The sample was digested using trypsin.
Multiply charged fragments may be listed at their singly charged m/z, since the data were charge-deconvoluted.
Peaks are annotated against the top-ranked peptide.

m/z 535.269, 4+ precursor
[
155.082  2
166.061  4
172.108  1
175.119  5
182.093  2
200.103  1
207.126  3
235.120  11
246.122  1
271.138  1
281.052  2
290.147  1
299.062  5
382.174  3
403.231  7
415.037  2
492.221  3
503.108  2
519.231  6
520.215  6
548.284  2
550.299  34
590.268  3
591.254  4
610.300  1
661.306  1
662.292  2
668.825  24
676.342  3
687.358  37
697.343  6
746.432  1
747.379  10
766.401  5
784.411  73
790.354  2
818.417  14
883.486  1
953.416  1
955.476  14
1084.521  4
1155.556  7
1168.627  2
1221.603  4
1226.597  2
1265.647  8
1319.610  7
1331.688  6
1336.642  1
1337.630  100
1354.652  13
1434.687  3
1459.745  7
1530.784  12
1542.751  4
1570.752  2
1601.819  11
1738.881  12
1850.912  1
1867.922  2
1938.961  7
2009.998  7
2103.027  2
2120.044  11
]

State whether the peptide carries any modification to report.
No reportable modification.

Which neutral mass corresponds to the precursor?
2137.047 Da, where the mass equals 4 times (m/z − 1.00728).

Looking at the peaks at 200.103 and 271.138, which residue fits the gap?
The gap amounts to 71.035; the matching residue is alanine (A) at residue mass 71.037.

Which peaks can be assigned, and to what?
175.119: y1
290.147: y2
403.231: y3
550.299: y4
687.358: y5
784.411: y6
1168.627: y9
1331.688: y10
1459.745: y11
1530.784: y12
1601.819: y13
1738.881: y14
1867.922: y15
1938.961: y16
2009.998: y17
200.103: b2
271.138: b3
1354.652: b12
766.401: y6-18
1850.912: y15-17
182.093: b2-18
382.174: b4-18
519.231: b5-18
520.215: b5-17
590.268: b6-18
591.254: b6-17
661.306: b7-18
662.292: b7-17
790.354: b8-17
953.416: b9-17
1336.642: b12-18
1337.630: b12-17
668.825: b12-18^2
1434.687: b13-17
1570.752: b14-18
172.108: a2
207.126: internal PH-28
235.120: internal PH
548.284: internal YLRD
610.300: internal PHFLD

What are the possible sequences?
QAAEHAAQYLRDPHFLDR, almost certain

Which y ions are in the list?
y1, y2, y3, y4, y5, y6, y9, y10, y11, y12, y13, y14, y15, y16 and y17.

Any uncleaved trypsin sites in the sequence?
Yes: after R11 (1 in all).

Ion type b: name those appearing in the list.
b2, b3 and b12.